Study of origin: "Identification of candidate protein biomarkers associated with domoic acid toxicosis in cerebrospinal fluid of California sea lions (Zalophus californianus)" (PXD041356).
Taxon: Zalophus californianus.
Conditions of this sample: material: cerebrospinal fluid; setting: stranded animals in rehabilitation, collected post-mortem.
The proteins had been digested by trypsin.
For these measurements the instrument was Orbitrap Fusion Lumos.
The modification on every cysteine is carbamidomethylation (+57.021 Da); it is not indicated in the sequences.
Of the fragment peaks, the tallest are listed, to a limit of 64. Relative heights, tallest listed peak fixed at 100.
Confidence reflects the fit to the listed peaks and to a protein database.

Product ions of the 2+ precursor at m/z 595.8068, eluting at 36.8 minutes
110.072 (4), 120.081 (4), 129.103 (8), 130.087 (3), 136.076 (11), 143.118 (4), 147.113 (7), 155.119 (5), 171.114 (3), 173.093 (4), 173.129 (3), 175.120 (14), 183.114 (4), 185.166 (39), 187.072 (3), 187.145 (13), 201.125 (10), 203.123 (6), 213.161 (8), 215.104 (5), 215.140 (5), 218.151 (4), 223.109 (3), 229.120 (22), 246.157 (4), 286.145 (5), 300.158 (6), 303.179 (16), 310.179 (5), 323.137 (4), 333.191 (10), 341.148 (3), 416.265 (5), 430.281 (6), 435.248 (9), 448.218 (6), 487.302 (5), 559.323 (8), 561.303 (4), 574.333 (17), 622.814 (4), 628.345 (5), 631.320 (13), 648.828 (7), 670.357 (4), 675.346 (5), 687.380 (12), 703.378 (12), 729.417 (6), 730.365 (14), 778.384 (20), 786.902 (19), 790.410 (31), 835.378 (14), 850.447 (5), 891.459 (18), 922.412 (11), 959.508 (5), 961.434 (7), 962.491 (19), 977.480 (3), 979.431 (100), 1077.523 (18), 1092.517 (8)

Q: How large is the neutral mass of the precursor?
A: 1189.599 Da. Working: subtract the proton mass 1.00728 from the m/z, then multiply by 2.

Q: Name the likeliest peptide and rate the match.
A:
- IDATSESALAGR, very strong, 99%

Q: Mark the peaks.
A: 175.120 -> y1 | 201.125 -> a2 | 229.120 -> b2 | 300.158 -> b3 | 303.179 -> y3 | 416.265 -> y4 | 487.302 -> y5 | 574.333 -> y6 | 703.378 -> y7 | 790.410 -> y8 | 891.459 -> y9 | 962.491 -> y10 | 1077.523 -> y11

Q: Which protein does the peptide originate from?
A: Protein disulfide-isomerase A4 (PDIA4, A0A6J2BJE6), residues 115 to 126.